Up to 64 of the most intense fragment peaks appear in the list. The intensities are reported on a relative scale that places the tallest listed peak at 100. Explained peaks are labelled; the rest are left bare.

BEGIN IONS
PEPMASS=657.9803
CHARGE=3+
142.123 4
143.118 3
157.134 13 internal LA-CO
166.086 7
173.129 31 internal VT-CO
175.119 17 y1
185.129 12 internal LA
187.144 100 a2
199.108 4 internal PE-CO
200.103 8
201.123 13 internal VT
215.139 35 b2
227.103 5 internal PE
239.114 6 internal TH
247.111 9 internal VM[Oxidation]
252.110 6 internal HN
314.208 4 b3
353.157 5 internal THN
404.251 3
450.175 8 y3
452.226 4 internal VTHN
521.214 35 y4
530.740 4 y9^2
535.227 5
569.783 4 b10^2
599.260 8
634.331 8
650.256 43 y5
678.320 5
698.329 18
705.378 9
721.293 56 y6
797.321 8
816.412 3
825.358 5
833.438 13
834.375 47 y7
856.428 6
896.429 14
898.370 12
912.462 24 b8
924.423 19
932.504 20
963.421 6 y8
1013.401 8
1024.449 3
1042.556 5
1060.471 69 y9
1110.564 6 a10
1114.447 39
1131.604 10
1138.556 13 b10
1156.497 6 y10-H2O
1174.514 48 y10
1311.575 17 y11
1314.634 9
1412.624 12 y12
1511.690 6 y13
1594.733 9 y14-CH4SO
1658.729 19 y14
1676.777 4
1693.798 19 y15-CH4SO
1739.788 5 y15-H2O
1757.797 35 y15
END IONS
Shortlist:
#1 TIVM[Oxidation]VTHNPELAEAC[Carbamidomethyl]DR - 0.99
Modifications: oxidation on M4 and carbamidomethylation on C15; Molecular formula: C81H134N24O29S2; Calculated mass: 1970.9190 Da; Backbone bonds with an ion: 14 of 16; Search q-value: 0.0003; Protein: ABC efflux transporter, ATP-binding protein (NVIE_028580, A0A060HVQ3); Taxon: Nitrososphaera viennensis; Measured neutral mass: 1970.919 Da

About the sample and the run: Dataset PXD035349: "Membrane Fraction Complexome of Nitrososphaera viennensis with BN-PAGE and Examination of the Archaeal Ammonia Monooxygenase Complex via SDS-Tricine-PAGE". organism=Nitrososphaera viennensis EN76. Proteins were proteolysed with trypsin. What were the spectra measured on? Q Exactive HF. Fragment m/z values are singly charged equivalents where a charge could be assigned, and as recorded otherwise.